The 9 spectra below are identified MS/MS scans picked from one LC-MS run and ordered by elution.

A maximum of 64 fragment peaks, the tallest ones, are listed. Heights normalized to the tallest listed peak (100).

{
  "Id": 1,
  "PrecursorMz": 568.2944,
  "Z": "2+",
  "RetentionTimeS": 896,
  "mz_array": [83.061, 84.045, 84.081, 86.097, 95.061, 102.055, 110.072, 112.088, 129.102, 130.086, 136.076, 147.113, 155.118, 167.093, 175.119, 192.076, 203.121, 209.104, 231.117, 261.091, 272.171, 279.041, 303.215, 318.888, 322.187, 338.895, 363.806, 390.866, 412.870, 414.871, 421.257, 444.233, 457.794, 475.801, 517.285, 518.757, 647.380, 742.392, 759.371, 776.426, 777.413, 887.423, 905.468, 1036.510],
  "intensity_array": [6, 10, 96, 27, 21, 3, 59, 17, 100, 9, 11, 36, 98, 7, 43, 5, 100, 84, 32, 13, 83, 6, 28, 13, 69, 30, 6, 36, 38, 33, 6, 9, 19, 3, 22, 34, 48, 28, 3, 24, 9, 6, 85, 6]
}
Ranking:
* VMEETKDRK, very high, 99%
Chemical formula: C46H82N14O17S
Calculated monoisotopic mass: 1134.5703 Da
Intensity explained: 45%
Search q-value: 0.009
Observed mass: 1134.574 Da
Fragment assignments: imm. E-H2O 84.045, imm. K-NH3 84.081, imm. E 102.055, imm. R-NH3 112.088, y1-H2O+ 129.102, y1-NH3+ 130.086, y1+ 147.113, a2+ 203.121, b2+ 231.117, y2+ 303.215, y7-H2O++ 444.233, y8++ 518.757, y5+ 647.380, y6+ 776.426, y7+ 905.468, y8+ 1036.510

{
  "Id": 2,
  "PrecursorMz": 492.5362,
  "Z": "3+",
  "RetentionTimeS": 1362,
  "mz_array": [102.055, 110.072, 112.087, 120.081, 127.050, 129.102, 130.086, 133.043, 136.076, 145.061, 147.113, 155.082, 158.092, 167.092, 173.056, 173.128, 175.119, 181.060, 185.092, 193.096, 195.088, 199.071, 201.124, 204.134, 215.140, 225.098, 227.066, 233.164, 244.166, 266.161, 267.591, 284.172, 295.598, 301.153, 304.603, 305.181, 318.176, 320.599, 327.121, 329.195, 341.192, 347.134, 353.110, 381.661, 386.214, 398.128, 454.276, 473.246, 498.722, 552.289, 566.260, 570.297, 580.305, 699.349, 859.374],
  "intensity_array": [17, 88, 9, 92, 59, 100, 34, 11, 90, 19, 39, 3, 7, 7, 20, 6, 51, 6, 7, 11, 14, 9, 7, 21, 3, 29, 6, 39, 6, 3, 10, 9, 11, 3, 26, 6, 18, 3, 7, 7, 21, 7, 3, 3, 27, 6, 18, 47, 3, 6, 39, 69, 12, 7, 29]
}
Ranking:
* GDGYSHC(cam)EPSGPGR, very high, 99%
Chemical formula: C59H86N20O23S
Calculated monoisotopic mass: 1474.5895 Da
Intensity explained: 42%
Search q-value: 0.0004
Observed mass: 1474.587 Da
Fragment assignments: imm. E 102.055, imm. H 110.072, imm. R-NH3 112.087, imm. C(cam) 133.043, imm. Y 136.076, a2+ 145.061, y1-NH3+ 158.092, b2+ 173.056, y1+ 175.119, y3+ 329.195, y4+ 386.214, y5+ 473.246, y9++ 498.722, y6-H2O+ 552.289, y6+ 570.297, y7+ 699.349, y8+ 859.374

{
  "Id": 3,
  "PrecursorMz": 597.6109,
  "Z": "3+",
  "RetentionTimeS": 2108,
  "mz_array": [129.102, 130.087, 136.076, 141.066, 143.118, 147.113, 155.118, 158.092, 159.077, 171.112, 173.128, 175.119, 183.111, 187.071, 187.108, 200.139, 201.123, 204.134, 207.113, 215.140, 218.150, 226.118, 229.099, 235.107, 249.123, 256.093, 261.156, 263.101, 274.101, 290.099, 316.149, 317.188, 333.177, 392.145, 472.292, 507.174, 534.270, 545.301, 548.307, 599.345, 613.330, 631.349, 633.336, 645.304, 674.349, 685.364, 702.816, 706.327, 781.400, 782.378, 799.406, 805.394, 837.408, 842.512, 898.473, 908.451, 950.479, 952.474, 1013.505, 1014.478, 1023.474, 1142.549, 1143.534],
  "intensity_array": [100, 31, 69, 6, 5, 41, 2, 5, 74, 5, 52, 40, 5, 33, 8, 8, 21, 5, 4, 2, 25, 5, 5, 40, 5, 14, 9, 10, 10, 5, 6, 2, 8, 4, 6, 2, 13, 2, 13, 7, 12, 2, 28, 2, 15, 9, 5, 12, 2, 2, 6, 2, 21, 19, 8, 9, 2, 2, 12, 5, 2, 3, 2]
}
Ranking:
* DASIDFEDVNHSKDAK, very high, 99%
Chemical formula: C75H115N21O30
Calculated monoisotopic mass: 1789.8119 Da
Intensity explained: 49%
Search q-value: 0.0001
Observed mass: 1789.811 Da
Fragment assignments: y1-H2O+ 129.102, y1-NH3+ 130.087, y1+ 147.113, a2+ 159.077, b2+ 187.071, y2-H2O+ 200.139, y2-NH3+ 201.123, y2+ 218.150, b3-H2O+ 256.093, b3+ 274.101, y3-NH3+ 316.149, y3+ 333.177, internal-DFE 392.145, internal-DFED 507.174, y5+ 548.307, y11++ 645.304, y6+ 685.364, y12++ 702.816, y7-H2O+ 781.400, y7-NH3+ 782.378, y7+ 799.406, y8+ 898.473, y9+ 1013.505, y10+ 1142.549

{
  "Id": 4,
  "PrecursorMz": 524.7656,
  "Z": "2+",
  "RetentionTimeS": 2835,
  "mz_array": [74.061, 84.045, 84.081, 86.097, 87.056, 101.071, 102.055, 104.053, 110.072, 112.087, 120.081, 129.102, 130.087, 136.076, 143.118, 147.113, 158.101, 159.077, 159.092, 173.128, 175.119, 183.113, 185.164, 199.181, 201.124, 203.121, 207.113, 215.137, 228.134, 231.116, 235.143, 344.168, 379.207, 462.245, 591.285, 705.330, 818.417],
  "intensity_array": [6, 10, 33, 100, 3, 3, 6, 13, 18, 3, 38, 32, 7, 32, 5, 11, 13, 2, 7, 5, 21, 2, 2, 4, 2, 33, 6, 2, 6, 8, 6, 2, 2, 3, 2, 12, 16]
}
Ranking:
* MVINETWR, very high, 99%
Chemical formula: C46H73N13O13S
Calculated monoisotopic mass: 1047.5172 Da
Intensity explained: 53%
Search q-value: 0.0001
Observed mass: 1047.517 Da
Fragment assignments: imm. T 74.061, imm. E-H2O 84.045, imm. L/I 86.097, imm. N 87.056, imm. E 102.055, imm. M 104.053, imm. R-NH3 112.087, imm. W 159.092, y1+ 175.119, a2+ 203.121, internal-IN 228.134, b2+ 231.116, y2-NH3+ 344.168, y3+ 462.245, y4+ 591.285, y5+ 705.330, y6+ 818.417

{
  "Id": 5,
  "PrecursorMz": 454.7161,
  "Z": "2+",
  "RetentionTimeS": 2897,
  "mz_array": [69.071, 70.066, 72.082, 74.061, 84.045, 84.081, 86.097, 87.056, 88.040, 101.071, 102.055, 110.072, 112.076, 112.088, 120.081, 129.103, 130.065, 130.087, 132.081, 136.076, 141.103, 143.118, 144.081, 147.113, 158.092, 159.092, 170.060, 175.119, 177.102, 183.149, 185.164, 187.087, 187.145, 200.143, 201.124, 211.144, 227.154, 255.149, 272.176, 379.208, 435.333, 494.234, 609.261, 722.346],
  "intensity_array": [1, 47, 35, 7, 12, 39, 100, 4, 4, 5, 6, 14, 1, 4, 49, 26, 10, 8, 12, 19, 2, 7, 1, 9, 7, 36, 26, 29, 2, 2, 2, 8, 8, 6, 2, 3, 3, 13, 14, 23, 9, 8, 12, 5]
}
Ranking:
* WIDDGFR, very high, 99%
Chemical formula: C42H57N11O12
Calculated monoisotopic mass: 907.4188 Da
Intensity explained: 45%
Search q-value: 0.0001
Observed mass: 907.418 Da
Fragment assignments: imm. L/I 86.097, imm. D 88.040, imm. R-NH3 112.088, imm. F 120.081, y1-NH3+ 158.092, imm. W 159.092, y1+ 175.119, a2+ 272.176, y3+ 379.208, y4+ 494.234, y5+ 609.261, y6+ 722.346

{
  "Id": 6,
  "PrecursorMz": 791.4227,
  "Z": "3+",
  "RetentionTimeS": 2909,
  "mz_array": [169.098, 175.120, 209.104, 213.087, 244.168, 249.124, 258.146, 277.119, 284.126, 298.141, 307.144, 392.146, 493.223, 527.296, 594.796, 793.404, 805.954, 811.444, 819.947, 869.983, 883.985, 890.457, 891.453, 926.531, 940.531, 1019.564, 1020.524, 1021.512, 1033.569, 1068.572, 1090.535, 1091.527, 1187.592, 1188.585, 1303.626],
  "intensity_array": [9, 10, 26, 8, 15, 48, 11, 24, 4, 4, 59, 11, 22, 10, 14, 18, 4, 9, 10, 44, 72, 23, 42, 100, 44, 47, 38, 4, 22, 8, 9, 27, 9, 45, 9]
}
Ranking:
* LEQRPHMPVRPIPSQIWC(cam)K, high, 90%
Chemical formula: C106H170N32O26S2
Calculated monoisotopic mass: 2371.2405 Da
Intensity explained: 29%
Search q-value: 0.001
Observed mass: 2371.246 Da
Fragment assignments: y2+ 307.144, y3+ 493.223, b4+ 527.296, b14-NH3++ 811.444, b14++ 819.947, b15++ 883.985, b16++ 940.531, b17++ 1033.569
Apparently also in the isolation window: FEDPAEGEDTLVEK/2 at m/z 789.86, with b2+ 277.119, b3+ 392.146, y8+ 890.457, y10+ 1090.535, y11+ 1187.592

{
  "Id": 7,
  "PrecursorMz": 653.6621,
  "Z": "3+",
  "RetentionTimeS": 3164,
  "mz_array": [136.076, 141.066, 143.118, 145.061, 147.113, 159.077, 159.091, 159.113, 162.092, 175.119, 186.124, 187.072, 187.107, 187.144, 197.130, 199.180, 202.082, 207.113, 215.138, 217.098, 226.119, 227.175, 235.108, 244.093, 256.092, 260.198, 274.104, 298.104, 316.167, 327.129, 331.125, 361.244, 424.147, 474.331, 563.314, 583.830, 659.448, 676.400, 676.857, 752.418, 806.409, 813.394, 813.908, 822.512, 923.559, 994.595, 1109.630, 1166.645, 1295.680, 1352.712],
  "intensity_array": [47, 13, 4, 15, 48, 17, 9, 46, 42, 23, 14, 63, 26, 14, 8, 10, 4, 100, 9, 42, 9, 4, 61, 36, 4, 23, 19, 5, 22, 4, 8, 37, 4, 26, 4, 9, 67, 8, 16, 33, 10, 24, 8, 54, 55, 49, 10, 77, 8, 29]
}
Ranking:
* FSVSGEGEGDATYGKLTLK, very high, 99%
Chemical formula: C86H135N21O31
Calculated monoisotopic mass: 1957.9633 Da
Intensity explained: 83%
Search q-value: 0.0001
Protein match: Green fluorescent protein (GFP, P42212)
Taxon: Aequorea victoria
Observed mass: 1957.964 Da
Fragment assignments: imm. Y 136.076, internal-SG 145.061, y1+ 147.113, internal-GE-CO 159.077, internal-SV-CO 159.113, internal-GK 186.124, internal-GE 187.072, internal-SV 187.107, internal-LT-CO 187.144, internal-LT-H2O 197.130, a2+ 207.113, internal-LT 215.138, b2-H2O+ 217.098, b2+ 235.108, internal-GEG 244.093, internal-SGE-H2O 256.092, y2+ 260.198, internal-SGE 274.104, b3-H2O+ 316.167, internal-SGEG 331.125, y3+ 361.244, y4+ 474.331, y11++ 583.830, y6+ 659.448, y13++ 676.857, y7+ 822.512, y8+ 923.559, y9+ 994.595, y10+ 1109.630, y11+ 1166.645, y12+ 1295.680, y13+ 1352.712

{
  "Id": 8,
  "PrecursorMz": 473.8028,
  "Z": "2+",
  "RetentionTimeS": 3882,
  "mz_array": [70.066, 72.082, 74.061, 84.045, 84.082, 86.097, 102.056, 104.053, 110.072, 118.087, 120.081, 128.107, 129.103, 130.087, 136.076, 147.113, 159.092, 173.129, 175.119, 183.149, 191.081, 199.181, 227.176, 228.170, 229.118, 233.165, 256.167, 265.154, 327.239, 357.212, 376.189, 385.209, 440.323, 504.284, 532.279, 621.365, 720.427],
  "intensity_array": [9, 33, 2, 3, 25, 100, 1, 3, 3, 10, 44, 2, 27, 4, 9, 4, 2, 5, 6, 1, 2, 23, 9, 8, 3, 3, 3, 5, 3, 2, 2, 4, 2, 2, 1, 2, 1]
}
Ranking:
* LLVKVEFV, very high, 98%
Chemical formula: C47H79N9O11
Calculated monoisotopic mass: 945.5899 Da
Intensity explained: 76%
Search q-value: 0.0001
Observed mass: 945.591 Da
Fragment assignments: imm. V 72.082, imm. E-H2O 84.045, imm. K-NH3 84.082, imm. L/I 86.097, imm. E 102.056, y1+ 118.087, imm. F 120.081, a2+ 199.181, b2+ 227.176, internal-VK 228.170, internal-VE 229.118, y2+ 265.154, internal-VKV 327.239, internal-KVE 357.212, y3-H2O+ 376.189, internal-LVKV 440.323, internal-KVEF 504.284, y5+ 621.365, y6+ 720.427

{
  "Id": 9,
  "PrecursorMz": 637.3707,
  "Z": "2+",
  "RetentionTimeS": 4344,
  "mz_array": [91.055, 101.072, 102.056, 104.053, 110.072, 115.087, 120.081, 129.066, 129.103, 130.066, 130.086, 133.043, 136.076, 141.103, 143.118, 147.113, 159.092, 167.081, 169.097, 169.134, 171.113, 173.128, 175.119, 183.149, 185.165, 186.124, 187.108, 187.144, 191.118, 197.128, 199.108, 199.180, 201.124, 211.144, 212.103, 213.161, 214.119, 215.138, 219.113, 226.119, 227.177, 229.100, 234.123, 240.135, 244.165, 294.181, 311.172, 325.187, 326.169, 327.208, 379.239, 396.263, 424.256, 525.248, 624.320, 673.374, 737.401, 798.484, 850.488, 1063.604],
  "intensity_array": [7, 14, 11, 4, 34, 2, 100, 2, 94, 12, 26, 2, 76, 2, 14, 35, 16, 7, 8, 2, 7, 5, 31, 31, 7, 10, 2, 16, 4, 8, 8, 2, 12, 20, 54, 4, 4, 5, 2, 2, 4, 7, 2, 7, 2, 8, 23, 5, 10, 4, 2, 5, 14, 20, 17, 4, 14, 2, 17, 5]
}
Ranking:
* LPNVLLVC(cam)AFK, very high, 99%
Chemical formula: C60H100N14O14S
Calculated monoisotopic mass: 1272.7264 Da
Intensity explained: 50%
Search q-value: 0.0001
Observed mass: 1272.727 Da
Fragment assignments: imm. F 120.081, y1-H2O+ 129.103, y1-NH3+ 130.086, imm. C(cam) 133.043, y1+ 147.113, a2+ 183.149, b2+ 211.144, y2+ 294.181, internal-PNV 311.172, b3+ 325.187, a4+ 396.263, b4+ 424.256, y4+ 525.248, y5+ 624.320, y6+ 737.401, y7+ 850.488, y9+ 1063.604

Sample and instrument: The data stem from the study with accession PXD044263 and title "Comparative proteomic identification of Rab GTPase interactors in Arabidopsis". Source species: Arabidopsis thaliana. Liquid-grown seedling roots treated with NAA; DTSSP crosslinking, microsome solubilisation in CHAPS, anti-GFP magnetic bead co-IP; short SDS-PAGE, in-gel trypsin digestion; C18 nanoLC 60 min gradient, Q Exactive HF, top-12 HCD. The digestion used trypsin.